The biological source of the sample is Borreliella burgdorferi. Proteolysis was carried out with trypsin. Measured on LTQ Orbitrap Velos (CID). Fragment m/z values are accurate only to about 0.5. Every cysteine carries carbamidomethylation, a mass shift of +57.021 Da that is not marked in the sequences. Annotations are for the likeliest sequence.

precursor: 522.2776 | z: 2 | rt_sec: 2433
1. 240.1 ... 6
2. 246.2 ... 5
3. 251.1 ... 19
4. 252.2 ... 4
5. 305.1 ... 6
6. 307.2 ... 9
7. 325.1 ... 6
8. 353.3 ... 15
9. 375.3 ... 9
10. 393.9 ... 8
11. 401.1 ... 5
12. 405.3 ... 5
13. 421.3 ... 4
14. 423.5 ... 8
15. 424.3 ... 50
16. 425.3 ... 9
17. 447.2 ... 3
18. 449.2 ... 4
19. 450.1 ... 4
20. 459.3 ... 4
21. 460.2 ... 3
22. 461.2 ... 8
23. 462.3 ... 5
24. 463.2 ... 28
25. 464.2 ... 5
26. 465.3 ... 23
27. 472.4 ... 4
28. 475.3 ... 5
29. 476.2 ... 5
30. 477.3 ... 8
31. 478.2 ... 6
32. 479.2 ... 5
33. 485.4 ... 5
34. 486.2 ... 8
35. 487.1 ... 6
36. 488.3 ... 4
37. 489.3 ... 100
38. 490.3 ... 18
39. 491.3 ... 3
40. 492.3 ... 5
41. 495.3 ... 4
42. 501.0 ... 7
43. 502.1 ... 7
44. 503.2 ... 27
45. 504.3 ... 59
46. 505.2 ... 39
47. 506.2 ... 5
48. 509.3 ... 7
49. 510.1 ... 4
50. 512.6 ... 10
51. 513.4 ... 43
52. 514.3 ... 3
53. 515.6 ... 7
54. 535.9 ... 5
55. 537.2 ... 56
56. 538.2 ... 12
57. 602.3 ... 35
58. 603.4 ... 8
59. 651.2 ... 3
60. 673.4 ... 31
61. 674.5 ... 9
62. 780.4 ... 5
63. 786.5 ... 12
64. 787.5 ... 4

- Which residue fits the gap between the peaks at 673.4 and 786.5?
  Spacing 113.1 -> leucine or isoleucine (L/I), residue mass 113.1.

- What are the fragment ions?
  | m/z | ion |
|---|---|
| 240.1 | b2-H2O |
| 246.2 | y2 |
| 353.3 | b3-H2O |
| 375.3 | y3 |
| 393.9 | y7++ |
| 424.3 | b4-H2O |
| 425.3 | b4-H2O isotope |
| 489.3 | y4 |
| 490.3 | y4 isotope |
| 513.4 | prec-H2O++ |
| 602.3 | y5 |
| 603.4 | y5 isotope |
| 673.4 | y6 |
| 674.5 | y6 isotope |
| 780.4 | b7-H2O |
| 786.5 | y7 |
| 787.5 | y7 isotope |

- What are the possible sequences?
  - EQIAINEAR | 99%

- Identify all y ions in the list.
  y2, y3, y4, y5, y6 and y7.

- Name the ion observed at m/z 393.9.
  The m/z 393.9 peak is y7++, meaning the last 7 residues (IAINEAR), charge 2+.

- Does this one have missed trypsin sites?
  There are none.